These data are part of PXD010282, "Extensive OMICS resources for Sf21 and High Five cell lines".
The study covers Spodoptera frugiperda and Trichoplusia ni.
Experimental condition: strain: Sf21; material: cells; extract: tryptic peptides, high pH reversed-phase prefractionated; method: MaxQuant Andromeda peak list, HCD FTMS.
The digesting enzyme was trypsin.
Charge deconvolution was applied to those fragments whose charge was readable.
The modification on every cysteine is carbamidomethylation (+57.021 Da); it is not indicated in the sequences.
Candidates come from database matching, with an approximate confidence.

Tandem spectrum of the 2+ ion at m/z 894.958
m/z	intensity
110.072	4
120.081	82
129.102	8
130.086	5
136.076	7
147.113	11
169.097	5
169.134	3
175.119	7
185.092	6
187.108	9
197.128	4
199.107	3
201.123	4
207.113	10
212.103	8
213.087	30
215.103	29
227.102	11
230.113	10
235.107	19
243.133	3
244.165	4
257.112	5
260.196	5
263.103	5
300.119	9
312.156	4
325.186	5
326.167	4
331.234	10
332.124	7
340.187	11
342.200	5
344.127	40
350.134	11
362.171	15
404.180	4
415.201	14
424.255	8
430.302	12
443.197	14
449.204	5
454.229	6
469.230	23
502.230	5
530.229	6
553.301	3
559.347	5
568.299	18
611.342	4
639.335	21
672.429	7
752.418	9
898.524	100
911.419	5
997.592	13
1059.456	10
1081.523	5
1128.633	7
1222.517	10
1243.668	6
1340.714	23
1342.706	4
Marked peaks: imm(F) 120.081, y_1-18 129.102, y_1-17 130.086, y_1 147.113, int(VP-28) 169.134, int(SP) 185.092, a_2 187.108, int(VP) 197.128, int(PE-28) 199.107, int(FS-28) 207.113, int(PD) 213.087, b_2 215.103, int(PE) 227.102, int(FS) 235.107, int(EL) 243.133, y_2 260.196, int(DF) 263.103, int(SPD) 300.119, y_3 331.234, int(DFS-18) 332.124, int(PEL) 340.187, int(LEV) 342.200, int(PDM) 344.127, int(DFS) 350.134, b_3 362.171, y_4 430.302, int(PDMV) 443.197, b_4 449.204, int(PELE) 469.230, y_5 559.347, int(PELEV) 568.299, int(PELEVA) 639.335, y_6 672.429, y_8 898.524, y_9 997.592, y_10 1128.633, y_11 1243.668, y_12 1340.714
Candidate: VDFSPDMVPELEVALK
How sure: 99%
Lower-ranked matches: -
PTMs: none | Chemical formula: C81H129N17O26S | Calculated mass: 1787.9015 Da | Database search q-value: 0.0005 | Neutral mass: 1787.901 Da | Order taken from the database: V1-D2, P9-E10